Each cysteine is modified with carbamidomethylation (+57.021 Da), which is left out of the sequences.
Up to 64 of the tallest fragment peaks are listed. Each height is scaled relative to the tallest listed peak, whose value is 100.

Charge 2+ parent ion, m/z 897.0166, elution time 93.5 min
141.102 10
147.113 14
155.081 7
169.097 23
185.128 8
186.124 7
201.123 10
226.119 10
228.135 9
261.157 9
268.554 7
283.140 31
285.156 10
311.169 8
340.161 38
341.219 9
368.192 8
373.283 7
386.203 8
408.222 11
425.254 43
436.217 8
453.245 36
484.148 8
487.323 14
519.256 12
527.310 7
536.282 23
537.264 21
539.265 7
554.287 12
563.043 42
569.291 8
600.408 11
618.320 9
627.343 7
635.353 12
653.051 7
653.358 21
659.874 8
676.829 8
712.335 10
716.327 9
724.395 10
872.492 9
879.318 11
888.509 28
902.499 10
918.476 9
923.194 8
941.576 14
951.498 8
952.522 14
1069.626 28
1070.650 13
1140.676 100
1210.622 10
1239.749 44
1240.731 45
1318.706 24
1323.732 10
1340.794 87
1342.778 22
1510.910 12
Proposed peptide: PANGLTVAQNQVLNLIK
Chance of being right: 99%
Other contenders: nothing close
Mass error: -1.1 ppm | Matched intensity: 63% | Bond coverage: 12 of 16 | Protein's organism: Homo sapiens | Observed mass: 1792.019 Da | Stretches of unproven order: P1-A2, N10-V12
Fragment annotation: a2 at 141.102 | y1 at 147.113 | b2 at 169.097 | TV internal at 201.123 | QV internal at 228.135 | b3 at 283.140 | NGL internal at 285.156 | b4 at 340.161 | QVL internal at 341.219 | y3 at 373.283 | NGLT internal at 386.203 | a5 at 425.254 | b5-NH3 at 436.217 | b5 at 453.245 | y4 at 487.323 | b6-H2O at 536.282 | b6-NH3 at 537.264 | b6 at 554.287 | y5 at 600.408 | b7-H2O at 635.353 | b7 at 653.358 | b8 at 724.395 | prec-NH3(2+) at 888.509 | y8 at 941.576 | y9 at 1069.626 | y10 at 1140.676 | y11 at 1239.749 | y12 at 1340.794 | y14 at 1510.910

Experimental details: Taxonomy: Homo sapiens. Conditions of this sample: strain: NB4; material: cells; medium: RPMI-1640; method: label-free nanoLC-MS/MS, Q Exactive, Top10 HCD. Precursor fragmentation: HCD.